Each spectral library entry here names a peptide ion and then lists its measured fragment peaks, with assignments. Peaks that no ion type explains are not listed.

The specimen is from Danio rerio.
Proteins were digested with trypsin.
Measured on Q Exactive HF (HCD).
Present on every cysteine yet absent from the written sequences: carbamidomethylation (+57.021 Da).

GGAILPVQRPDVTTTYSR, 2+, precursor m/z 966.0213
112.0876 50 imm. R-NH3
136.0760 44 imm. Y
175.1193 283 y1
186.0876 98 b3
245.1255 59 y2-NH3
262.1509 53 y2
271.1771 299 a4
299.1714 606 b4
325.1888 47 int PVQ
384.2599 183 a5
408.1883 59 y3-NH3
412.2581 159 b5
425.2174 40 y3
526.2619 38 y4
728.3466 88 y6
751.8804 196 y13-NH3^2
760.4014 200 y13^2
808.4315 80 y14-NH3^2
816.9341 75 y14^2
827.4265 999 y7
892.5405 179 b9
937.5042 45 y17^2
957.0215 557 precursor-H2O^2
957.5164 753 precursor-NH3^2
1039.5022 341 y9
1104.6151 902 b11
1178.5729 54 y10-NH3
1203.6779 48 b12
1306.6549 75 y11-NH3
1405.7544 71 b14
1502.7672 626 y13-NH3
1519.7823 69 y13
1669.9137 41 b16
1756.9261 107 b17
Confidence in the match: 0.99

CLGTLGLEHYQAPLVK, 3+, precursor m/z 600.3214
110.0722 242 imm. H
129.1027 451 y1-H2O
130.0871 240 y1-NH3
133.0431 215 a1
136.0759 449 imm. Y
147.1129 327 y1
246.1275 999 a2
246.1818 152 y2
274.1230 129 b2
456.3188 151 y4
542.7927 166 y9^2
545.2716 76 b5
627.8442 126 y11^2
684.3799 111 y12^2
754.4153 126 y14-H2O^2
763.4260 349 y14^2
818.4769 133 y7
955.5359 79 y8
1084.5699 87 y9
Confidence in the match: 0.99

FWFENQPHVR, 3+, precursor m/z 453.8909
110.0718 225 imm. H
120.0813 999 imm. F
159.0923 163 imm. W
175.1191 179 y1
235.1193 126 int PH
249.1234 153 int FE-CO
274.1872 70 y2
277.1192 105 int FE
306.1610 232 a2
334.1550 79 b2
411.2468 45 y3
431.2190 61 y7-H2O^2
508.3012 463 y4
513.7587 118 y8^2
636.3572 56 y5
750.4010 173 y6
879.4470 63 y7
Confidence in the match: 0.99

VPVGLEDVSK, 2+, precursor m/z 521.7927
129.1028 108 y1-H2O
130.0868 40 y1-NH3
147.1132 87 y1
169.1339 595 a2
171.1126 15 int GL
197.1290 468 b2
216.1343 22 y2-H2O
234.1453 116 y2
254.1503 43 int PVG
296.1978 36 b3
333.2140 97 y3
353.2187 19 b4
367.2347 23 int PVGL
415.1836 45 int GLED
448.2429 45 y4
463.2540 31 y9-H2O^2
472.2594 999 y9^2
577.2842 75 y5
611.3054 67 int PVGLED
690.3703 61 y6
710.3709 62 b7
729.3813 20 y7-H2O
747.3897 879 y7
846.4590 512 y8
943.5125 202 y9
Confidence in the match: 0.99

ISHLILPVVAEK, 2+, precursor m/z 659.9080
110.0718 961 imm. H
129.1028 553 y1-H2O
130.0866 394 y1-NH3
147.1130 999 y1
173.1285 251 a2
183.1130 290 b2-H2O
201.1239 263 b2
338.1815 309 b3
559.8510 226 y10^2
642.3833 198 y6
755.4664 201 y7
868.5500 331 y8
Confidence in the match: 0.99

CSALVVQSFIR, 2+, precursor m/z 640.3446
120.0814 168 imm. F
131.0814 62 int SA-CO
133.0431 160 a1
159.0777 48 int SA
175.1199 189 y1
200.1398 65 int VQ-CO
220.0756 214 a2
228.1355 52 int VQ
230.0606 143 b2-H2O
248.0705 258 b2
288.2027 60 y2
301.0968 480 b3-H2O
319.1077 834 b3
404.1965 102 a4
432.1924 222 b4
435.2706 45 y3
472.2864 86 y8-H2O^2
503.2658 52 a5
522.3022 185 y4
531.2604 52 b5
650.3644 325 y5
749.4322 999 y6
848.5003 956 y7
961.5865 513 y8
1032.6257 378 y9
1119.6450 108 y10
Confidence in the match: 0.99